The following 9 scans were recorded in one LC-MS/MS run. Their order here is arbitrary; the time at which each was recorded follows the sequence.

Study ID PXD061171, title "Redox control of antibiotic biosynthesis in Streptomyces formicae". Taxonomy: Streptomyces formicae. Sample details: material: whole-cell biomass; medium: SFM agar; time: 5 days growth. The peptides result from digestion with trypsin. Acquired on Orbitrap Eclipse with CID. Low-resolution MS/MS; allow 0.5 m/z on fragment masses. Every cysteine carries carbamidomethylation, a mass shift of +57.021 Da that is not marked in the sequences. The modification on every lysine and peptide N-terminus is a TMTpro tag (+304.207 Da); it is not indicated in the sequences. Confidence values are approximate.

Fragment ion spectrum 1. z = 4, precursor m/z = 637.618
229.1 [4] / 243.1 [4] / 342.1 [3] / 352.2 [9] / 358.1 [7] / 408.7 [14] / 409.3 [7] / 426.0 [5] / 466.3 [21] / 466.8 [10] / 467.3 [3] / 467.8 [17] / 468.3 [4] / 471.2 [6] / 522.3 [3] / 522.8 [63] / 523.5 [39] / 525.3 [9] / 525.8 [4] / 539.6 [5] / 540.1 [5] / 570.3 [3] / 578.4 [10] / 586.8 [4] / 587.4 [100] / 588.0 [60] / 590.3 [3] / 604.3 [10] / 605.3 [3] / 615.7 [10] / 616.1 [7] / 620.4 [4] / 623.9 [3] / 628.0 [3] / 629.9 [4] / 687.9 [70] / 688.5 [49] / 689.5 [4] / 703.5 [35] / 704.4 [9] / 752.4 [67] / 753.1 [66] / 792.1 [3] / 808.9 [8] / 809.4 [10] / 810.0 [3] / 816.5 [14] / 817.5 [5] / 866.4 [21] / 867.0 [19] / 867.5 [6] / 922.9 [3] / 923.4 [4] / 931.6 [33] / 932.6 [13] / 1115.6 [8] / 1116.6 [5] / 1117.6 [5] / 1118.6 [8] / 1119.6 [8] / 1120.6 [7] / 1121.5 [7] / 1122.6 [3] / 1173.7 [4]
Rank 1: LDAVLDLEVPEDEVVKR, probability 99%
Peak labels:
m/z 467.8: y5^2
m/z 525.3: y6^2 +D
m/z 687.9: y9^2 +VPE
m/z 752.4: y10^2 +E
m/z 809.4: y11^2 +L
m/z 866.4: y12^2 +D
m/z 615.7: y13^3 +L
m/z 604.3: b3 +LDA
m/z 703.5: b4 +V
m/z 352.2: b4^2
m/z 816.5: b5 +L
m/z 408.7: b5^2
m/z 931.6: b6 +D
m/z 466.3: b6^2
m/z 522.8: b7^2 +L
m/z 1173.7: b8 +E
m/z 587.4: b8^2
m/z 628.0: b9-18^2
m/z 578.4: b8-18^2 or y12^3
m/z 605.3: b3 13C
m/z 704.4: b4 13C
m/z 817.5: b5 13C
m/z 932.6: b6 13C
RT (min): 91.9

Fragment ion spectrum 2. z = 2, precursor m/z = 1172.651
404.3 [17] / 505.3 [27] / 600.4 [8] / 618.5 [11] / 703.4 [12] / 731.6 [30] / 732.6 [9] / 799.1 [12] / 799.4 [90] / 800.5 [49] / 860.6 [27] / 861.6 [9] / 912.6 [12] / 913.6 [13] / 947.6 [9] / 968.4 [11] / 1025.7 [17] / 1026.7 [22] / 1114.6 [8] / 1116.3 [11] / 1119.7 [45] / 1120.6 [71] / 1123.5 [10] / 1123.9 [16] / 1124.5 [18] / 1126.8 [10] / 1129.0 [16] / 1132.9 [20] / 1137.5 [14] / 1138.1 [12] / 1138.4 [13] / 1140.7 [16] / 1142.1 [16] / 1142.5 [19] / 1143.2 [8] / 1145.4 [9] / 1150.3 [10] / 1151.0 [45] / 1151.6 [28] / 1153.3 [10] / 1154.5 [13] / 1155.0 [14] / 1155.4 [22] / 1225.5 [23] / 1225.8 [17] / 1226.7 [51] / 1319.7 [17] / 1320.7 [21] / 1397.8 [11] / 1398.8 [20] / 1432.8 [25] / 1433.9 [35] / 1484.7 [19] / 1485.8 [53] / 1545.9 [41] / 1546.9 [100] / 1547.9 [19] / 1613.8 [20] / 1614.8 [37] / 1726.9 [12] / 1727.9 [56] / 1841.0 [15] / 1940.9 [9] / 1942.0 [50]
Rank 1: VTIIESGDAELLPGELVER, probability 99%
Peak labels:
m/z 799.4: y7
m/z 912.6: y8 +L
m/z 1025.7: y9 +L
m/z 1154.5: y10 +E
m/z 1225.8: y11 +A
m/z 1397.8: y13 +GD
m/z 1484.7: y14 +S
m/z 1613.8: y15 +E
m/z 1726.9: y16 +I
m/z 1940.9: y18 +TI
m/z 404.3: b1 +V
m/z 505.3: b2 +T
m/z 618.5: b3 +I
m/z 731.6: b4 +I
m/z 860.6: b5 +E
m/z 947.6: b6 +S
m/z 1119.7: b8 +GD
m/z 1319.7: b10 +AE
m/z 1432.8: b11 +L
m/z 1545.9: b12 +L
m/z 1942.0: b16
m/z 600.4: b3-18
m/z 703.4: a4
m/z 732.6: b4 13C
m/z 800.5: y7 13C
m/z 861.6: b5 13C
RT (min): 92.6

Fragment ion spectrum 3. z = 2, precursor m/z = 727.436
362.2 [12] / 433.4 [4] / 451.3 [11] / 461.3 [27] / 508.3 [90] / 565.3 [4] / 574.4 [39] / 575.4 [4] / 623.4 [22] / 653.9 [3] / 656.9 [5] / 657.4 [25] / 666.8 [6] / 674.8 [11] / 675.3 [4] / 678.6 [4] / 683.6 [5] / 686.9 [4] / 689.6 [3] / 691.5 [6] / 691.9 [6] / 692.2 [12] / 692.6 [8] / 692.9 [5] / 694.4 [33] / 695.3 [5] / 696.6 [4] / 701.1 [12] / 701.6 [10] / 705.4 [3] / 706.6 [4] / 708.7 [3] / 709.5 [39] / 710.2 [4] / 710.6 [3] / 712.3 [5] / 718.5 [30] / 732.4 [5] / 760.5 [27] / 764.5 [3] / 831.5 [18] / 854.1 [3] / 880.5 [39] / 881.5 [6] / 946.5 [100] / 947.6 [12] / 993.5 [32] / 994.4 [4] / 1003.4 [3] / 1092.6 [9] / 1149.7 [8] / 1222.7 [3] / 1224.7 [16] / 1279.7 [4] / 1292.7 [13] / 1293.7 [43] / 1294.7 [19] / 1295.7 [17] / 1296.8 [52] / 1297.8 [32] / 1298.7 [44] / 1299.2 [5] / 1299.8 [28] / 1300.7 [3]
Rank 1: GVLWADGK, probability 99%
Peak labels:
m/z 451.3: y1 +K
m/z 508.3: y2 +G
m/z 623.4: y3 +D
m/z 694.4: y4 +A
m/z 880.5: y5 +W
m/z 993.5: y6 +L
m/z 1092.6: y7 +V
m/z 362.2: b1 +G
m/z 461.3: b2 +V
m/z 574.4: b3 +L
m/z 760.5: b4 +W
m/z 831.5: b5 +A
m/z 946.5: b6 +D
m/z 1003.4: b7 +G
m/z 718.5: parent-18^2
m/z 575.4: b3 13C
m/z 695.3: y4 13C
m/z 881.5: y5 13C
m/z 947.6: b6 13C
m/z 994.4: y6 13C
RT (min): 74.1

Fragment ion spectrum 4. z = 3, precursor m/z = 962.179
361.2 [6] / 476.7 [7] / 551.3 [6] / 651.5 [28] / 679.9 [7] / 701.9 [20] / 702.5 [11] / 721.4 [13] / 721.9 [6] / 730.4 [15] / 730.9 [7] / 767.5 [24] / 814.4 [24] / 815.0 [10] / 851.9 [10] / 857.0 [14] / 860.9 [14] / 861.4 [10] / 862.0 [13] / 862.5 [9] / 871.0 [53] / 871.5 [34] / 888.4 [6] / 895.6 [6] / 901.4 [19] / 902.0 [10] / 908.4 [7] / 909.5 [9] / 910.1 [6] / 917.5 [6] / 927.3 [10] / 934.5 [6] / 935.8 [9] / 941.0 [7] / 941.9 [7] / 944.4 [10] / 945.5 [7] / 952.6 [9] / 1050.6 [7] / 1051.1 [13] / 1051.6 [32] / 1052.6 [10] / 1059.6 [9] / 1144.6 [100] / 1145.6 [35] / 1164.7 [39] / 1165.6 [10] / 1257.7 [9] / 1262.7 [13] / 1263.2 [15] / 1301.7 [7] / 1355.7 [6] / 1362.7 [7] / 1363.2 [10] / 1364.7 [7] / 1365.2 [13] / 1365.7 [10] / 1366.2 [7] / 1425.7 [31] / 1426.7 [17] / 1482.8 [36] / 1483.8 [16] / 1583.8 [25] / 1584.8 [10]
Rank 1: FVTDQGVLHTGPALPASGAGTLEWR, probability 99%
Peak labels:
m/z 361.2: y2 +WR
m/z 1144.6: y11
m/z 1257.7: y12 +L
m/z 1425.7: y14 +PA
m/z 1482.8: y15 +G
m/z 1583.8: y16 +T
m/z 860.9: y17^2 +H
m/z 917.5: y18^2 +L
m/z 1059.6: y21^2 +QGV
m/z 551.3: b2 +FV
m/z 767.5: b4 +TD
m/z 895.6: b5 +Q
m/z 952.6: b6 +G
m/z 1051.6: b7 +V
m/z 1164.7: b8 +L
m/z 1301.7: b9 +H
m/z 651.5: b9^2
m/z 701.9: b10^2 +T
m/z 730.4: b11^2 +G
m/z 871.0: b14^2 +PAL
m/z 1262.7: b23^2
m/z 1355.7: b24^2 +W
m/z 851.9: y17-18^2
m/z 908.4: y18-18^2
m/z 1050.6: y21-18^2
m/z 934.5: b6-18
m/z 814.4: b13^2 or y7-18
m/z 1052.6: b7 13C
m/z 1145.6: y11 13C
m/z 1165.6: b8 13C
m/z 1426.7: y14 13C
m/z 1483.8: y15 13C
m/z 1584.8: y16 13C
RT (min): 84.2

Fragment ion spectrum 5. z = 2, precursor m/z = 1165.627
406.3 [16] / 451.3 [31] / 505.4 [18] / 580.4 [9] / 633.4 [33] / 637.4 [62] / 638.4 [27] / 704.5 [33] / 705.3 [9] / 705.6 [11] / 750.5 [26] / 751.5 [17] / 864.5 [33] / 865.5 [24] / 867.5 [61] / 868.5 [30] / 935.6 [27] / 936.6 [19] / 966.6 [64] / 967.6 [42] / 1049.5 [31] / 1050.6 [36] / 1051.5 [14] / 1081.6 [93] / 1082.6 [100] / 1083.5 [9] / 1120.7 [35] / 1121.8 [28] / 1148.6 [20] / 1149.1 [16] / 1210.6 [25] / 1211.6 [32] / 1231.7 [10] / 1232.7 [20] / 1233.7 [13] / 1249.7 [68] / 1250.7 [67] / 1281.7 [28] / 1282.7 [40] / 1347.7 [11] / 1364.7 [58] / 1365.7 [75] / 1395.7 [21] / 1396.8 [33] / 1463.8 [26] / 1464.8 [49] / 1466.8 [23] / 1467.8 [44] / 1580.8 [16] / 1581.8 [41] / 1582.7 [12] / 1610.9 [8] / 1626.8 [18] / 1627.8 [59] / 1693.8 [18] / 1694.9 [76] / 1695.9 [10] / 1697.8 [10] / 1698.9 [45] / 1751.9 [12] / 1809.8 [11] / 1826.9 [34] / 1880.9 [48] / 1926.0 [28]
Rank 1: TVQAYVDEANANLGEK, probability 99%
Peak labels:
m/z 451.3: y1 +K
m/z 580.4: y2 +E
m/z 637.4: y3 +G
m/z 750.5: y4 +L
m/z 864.5: y5 +N
m/z 935.6: y6 +A
m/z 1049.5: y7 +N
m/z 1120.7: y8 +A
m/z 1249.7: y9 +E
m/z 1364.7: y10 +D
m/z 1463.8: y11 +V
m/z 1626.8: y12 +Y
m/z 1697.8: y13 +A
m/z 406.3: b1 +T
m/z 505.4: b2 +V
m/z 633.4: b3 +Q
m/z 704.5: b4 +A
m/z 867.5: b5 +Y
m/z 966.6: b6 +V
m/z 1081.6: b7 +D
m/z 1210.6: b8 +E
m/z 1281.7: b9 +A
m/z 1395.7: b10 +N
m/z 1466.8: b11 +A
m/z 1580.8: b12 +N
m/z 1693.8: b13 +L
m/z 1231.7: y9-18
m/z 1232.7: y9-17
m/z 1347.7: y10-17
m/z 638.4: y3 13C
m/z 868.5: b5 13C
m/z 936.6: y6 13C
m/z 967.6: b6 13C
m/z 1121.8: y8 13C
m/z 1233.7: y9-17 13C
m/z 1250.7: y9 13C
RT (min): 74.4

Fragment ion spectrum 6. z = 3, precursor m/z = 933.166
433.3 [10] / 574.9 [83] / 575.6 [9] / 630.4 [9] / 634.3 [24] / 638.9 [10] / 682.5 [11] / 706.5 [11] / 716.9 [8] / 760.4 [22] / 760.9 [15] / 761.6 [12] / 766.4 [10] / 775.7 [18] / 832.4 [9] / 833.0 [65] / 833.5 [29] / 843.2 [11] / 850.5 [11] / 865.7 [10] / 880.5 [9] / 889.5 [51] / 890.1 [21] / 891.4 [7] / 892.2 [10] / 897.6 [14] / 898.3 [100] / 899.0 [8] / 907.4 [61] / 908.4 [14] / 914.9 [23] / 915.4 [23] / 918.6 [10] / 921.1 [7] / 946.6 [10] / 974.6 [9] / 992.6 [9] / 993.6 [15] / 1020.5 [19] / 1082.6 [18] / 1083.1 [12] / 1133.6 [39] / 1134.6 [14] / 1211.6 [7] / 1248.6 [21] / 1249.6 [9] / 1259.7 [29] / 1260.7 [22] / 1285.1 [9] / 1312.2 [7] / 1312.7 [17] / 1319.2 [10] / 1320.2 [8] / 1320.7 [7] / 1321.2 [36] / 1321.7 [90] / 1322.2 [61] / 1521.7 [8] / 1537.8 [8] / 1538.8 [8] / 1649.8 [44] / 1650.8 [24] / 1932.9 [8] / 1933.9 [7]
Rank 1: AGKPADGASSVDLIGTDTATGER, probability 99%
Peak labels:
m/z 634.3: y6
m/z 850.5: y8 +TD
m/z 907.4: y9 +G
m/z 1020.5: y10 +I
m/z 1133.6: y11 +L
m/z 1248.6: y12 +D
m/z 1521.7: y15 +SSV
m/z 1649.8: y17 +GA
m/z 918.6: y19^2 +AD
m/z 1932.9: y20 +P
m/z 1211.6: y22^2 +GK
m/z 433.3: b2 +AG
m/z 865.7: b3 +K
m/z 574.9: b6^2 +PAD
m/z 638.9: b8^2 +GA
m/z 682.5: b9^2 +S
m/z 775.7: b11^2 +SV
m/z 833.0: b12^2 +D
m/z 889.5: b13^2 +L
m/z 974.6: b15^2 +IG
m/z 1082.6: b17^2 +TD
m/z 1312.7: b22^2
m/z 1259.7: b8-17
m/z 766.4: b11-18^2
m/z 880.5: b13-18^2
m/z 908.4: y9 13C
m/z 1134.6: y11 13C
m/z 1249.6: y12 13C
m/z 1260.7: b8-17 13C
m/z 1650.8: y17 13C
m/z 1933.9: y20 13C
RT (min): 62.1

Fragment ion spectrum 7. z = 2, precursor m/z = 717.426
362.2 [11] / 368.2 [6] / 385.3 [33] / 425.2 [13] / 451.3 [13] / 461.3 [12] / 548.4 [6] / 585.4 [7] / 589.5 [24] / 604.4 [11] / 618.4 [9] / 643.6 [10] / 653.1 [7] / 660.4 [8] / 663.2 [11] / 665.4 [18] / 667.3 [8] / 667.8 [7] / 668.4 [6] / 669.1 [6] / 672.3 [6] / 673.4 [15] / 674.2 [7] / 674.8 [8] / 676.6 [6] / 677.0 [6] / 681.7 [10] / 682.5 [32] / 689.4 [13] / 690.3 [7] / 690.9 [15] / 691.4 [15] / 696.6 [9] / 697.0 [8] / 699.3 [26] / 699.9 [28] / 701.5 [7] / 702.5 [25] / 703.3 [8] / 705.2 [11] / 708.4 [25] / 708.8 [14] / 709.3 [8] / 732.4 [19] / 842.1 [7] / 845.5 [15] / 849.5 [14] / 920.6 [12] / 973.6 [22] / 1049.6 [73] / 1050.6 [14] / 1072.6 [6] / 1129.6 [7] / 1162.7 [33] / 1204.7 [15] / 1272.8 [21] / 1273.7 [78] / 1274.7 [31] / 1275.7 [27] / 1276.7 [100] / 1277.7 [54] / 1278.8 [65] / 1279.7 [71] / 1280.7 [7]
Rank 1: GVQLFAELPR, probability 99%
Peak labels:
m/z 385.3: y3 +LPR
m/z 585.4: y5 +AE
m/z 732.4: y6 +F
m/z 845.5: y7 +L
m/z 973.6: y8 +Q
m/z 1072.6: y9 +V
m/z 362.2: b1 +G
m/z 461.3: b2 +V
m/z 589.5: b3 +Q
m/z 702.5: b4 +L
m/z 849.5: b5 +F
m/z 920.6: b6 +A
m/z 1049.6: b7 +E
m/z 1162.7: b8 +L
m/z 368.2: y3-17
m/z 708.4: parent-18^2
m/z 703.3: b4 13C
m/z 1050.6: b7 13C
RT (min): 85.9

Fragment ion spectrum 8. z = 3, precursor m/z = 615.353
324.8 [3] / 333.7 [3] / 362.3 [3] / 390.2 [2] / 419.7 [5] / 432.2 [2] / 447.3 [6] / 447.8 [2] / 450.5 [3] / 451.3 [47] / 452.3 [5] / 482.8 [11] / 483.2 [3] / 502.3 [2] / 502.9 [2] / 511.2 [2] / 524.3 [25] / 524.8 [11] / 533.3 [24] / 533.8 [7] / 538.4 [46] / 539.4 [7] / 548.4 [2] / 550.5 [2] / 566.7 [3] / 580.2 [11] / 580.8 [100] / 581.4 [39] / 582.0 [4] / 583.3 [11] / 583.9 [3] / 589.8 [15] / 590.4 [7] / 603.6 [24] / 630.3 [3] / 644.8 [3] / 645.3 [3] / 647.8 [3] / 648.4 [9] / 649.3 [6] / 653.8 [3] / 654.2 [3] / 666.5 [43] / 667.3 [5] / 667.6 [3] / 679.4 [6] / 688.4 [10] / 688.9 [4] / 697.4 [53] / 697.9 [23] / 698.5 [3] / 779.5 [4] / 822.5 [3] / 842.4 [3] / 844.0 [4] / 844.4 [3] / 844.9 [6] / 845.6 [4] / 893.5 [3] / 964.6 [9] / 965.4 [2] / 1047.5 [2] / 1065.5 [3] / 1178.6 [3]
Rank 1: MSDLAAATLQSK, probability 99%
Peak labels:
m/z 451.3: y1 +K
m/z 538.4: y2 +S
m/z 666.5: y3 +Q
m/z 779.5: y4 +L
m/z 822.5: b5
m/z 893.5: b6 +A
m/z 447.3: b6^2
m/z 964.6: b7 +A
m/z 482.8: b7^2
m/z 1065.5: b8 +T
m/z 533.3: b8^2
m/z 1178.6: b9 +L
m/z 589.8: b9^2
m/z 697.4: b11^2 +QS
m/z 648.4: y3-18
m/z 524.3: b8-18^2
m/z 580.8: b9-18^2
m/z 688.4: b11-18^2
m/z 452.3: y1 13C
m/z 539.4: y2 13C
m/z 667.3: y3 13C
m/z 965.4: b7 13C
RT (min): 76.1

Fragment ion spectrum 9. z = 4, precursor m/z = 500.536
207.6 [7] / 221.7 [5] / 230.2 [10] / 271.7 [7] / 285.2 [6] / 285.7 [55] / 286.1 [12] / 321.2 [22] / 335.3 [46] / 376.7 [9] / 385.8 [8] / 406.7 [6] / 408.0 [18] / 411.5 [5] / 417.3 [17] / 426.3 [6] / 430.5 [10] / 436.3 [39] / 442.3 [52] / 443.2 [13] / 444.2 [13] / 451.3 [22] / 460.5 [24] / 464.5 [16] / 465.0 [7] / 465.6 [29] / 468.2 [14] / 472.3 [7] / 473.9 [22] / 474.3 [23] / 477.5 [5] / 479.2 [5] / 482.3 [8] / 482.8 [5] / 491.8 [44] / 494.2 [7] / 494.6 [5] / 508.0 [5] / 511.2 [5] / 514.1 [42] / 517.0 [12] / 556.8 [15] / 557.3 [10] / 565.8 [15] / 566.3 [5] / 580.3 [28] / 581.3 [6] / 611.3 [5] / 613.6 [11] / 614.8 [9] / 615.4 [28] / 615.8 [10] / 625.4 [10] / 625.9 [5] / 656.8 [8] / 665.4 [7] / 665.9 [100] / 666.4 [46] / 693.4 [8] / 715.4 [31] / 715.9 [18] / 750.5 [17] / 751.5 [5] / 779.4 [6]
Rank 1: HQVTVQDHGLEK, probability 99%
Peak labels:
m/z 451.3: y1 +K
m/z 580.3: y2 +E
m/z 693.4: y3 +L
m/z 750.5: y4 +G
m/z 565.8: y7^2 +QDH
m/z 615.4: y8^2 +V
m/z 665.9: y9^2 +T
m/z 715.4: y10^2 +V
m/z 779.4: y11^2 +Q
m/z 442.3: b1 +H
m/z 221.7: b1^2
m/z 285.7: b2^2 +Q
m/z 385.8: b4^2 +VT
m/z 625.4: b8^2
m/z 436.3: b9^3 +G
m/z 335.3: b3^2 or y6^3
m/z 556.8: b7^2 or y7-18^2
m/z 443.2: b1 13C
m/z 581.3: y2 13C
m/z 751.5: y4 13C
RT (min): 45.9